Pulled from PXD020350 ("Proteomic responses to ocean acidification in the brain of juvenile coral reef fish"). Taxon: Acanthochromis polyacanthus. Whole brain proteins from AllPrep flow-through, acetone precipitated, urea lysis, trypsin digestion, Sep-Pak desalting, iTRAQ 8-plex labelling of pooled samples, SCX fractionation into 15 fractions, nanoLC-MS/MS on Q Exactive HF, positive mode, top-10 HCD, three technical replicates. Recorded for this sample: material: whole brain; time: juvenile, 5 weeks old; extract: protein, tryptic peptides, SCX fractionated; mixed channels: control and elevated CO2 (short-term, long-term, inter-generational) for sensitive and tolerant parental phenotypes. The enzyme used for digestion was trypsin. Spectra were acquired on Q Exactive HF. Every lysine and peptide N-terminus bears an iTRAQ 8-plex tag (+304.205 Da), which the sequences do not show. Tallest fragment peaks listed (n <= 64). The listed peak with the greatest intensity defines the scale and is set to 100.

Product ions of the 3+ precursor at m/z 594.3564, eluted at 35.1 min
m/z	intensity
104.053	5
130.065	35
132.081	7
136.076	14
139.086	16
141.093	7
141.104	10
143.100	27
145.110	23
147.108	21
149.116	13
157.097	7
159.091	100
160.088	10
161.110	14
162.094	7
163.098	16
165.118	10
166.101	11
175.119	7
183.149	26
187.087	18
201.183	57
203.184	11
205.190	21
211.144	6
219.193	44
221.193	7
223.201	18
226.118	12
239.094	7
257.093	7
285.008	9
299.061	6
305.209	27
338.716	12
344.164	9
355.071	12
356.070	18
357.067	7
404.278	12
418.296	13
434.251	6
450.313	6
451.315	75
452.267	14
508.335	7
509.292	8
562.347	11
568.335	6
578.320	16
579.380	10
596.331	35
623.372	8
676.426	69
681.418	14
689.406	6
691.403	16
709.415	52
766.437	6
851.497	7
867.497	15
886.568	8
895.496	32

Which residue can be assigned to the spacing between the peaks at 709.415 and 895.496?
Gap of 186.081 observed, consistent with residue mass 186.079 for tryptophan (W).

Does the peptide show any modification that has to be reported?
No, none.

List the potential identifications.
FGSLWPLPQK
Estimated confidence: 0.99
Next best: -

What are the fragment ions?
159.091 [imm W] | 305.209 [intact tag] | 338.716 [y3++] | 451.315 [y1] | 562.347 [y2-NH3] | 568.335 [a3] | 578.320 [b3-H2O] | 596.331 [b3] | 676.426 [y3] | 681.418 [a4] | 691.403 [b4-H2O] | 709.415 [b4] | 867.497 [a5] | 886.568 [y5] | 895.496 [b5]

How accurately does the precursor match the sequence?
Referenced to the computed m/z of 594.3572, the error is -1.3 ppm.